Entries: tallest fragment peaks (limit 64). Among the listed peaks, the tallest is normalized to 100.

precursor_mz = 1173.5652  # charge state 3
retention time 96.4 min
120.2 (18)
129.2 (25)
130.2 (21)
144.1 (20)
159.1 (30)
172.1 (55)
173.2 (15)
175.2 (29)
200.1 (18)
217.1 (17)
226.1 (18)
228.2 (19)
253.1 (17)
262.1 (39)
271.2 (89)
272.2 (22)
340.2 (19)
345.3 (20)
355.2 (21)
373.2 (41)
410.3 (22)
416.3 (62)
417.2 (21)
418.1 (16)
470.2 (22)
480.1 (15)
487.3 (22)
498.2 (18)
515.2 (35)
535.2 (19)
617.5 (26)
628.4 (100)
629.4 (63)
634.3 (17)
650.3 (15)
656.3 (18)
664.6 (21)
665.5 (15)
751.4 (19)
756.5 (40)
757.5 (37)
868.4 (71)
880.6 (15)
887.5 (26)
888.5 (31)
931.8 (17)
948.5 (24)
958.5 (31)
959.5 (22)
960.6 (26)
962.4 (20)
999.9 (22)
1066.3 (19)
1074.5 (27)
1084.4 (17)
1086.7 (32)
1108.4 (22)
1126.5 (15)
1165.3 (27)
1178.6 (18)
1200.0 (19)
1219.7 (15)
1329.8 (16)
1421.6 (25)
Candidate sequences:
* NGVFNFPQSGTHNWAYWGQQLQAMKPDLQR | very likely, 90%
Mods: none
Theoretical neutral mass: 3517.6738 Da
Explained intensity: 38%
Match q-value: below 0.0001
Protein: Esterase (MSMEI_6230, I7GFQ8)
Peak annotations: y5 (628.4) | b3 (271.2) | y3 (416.3) | b2 (172.1) | y6 (756.5) | b5-NH3 (515.2) | y9 (1086.7) | y8 (958.5) | Imm-W (159.1) | y1 (175.2) | y7 (887.5) | y8 isotope (959.5) | y11++ (664.6) | y3 isotope (417.2) | a2 (144.1) | Imm-F (120.2) | b3-H2O (253.1) | y15++ (931.8)

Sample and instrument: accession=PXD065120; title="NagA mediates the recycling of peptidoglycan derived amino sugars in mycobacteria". Source organism: Mycolicibacterium smegmatis. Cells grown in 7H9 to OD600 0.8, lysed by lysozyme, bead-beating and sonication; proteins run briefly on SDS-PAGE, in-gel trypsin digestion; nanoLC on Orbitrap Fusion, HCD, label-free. The sample: material: whole cells; medium: Middlebrook 7H9; time: mid-exponential phase (OD600 0.8); genotype: wild type. For digestion, trypsin was used. MS/MS acquired on Orbitrap Fusion. The fragment scans are low resolution (about ±0.5 m/z).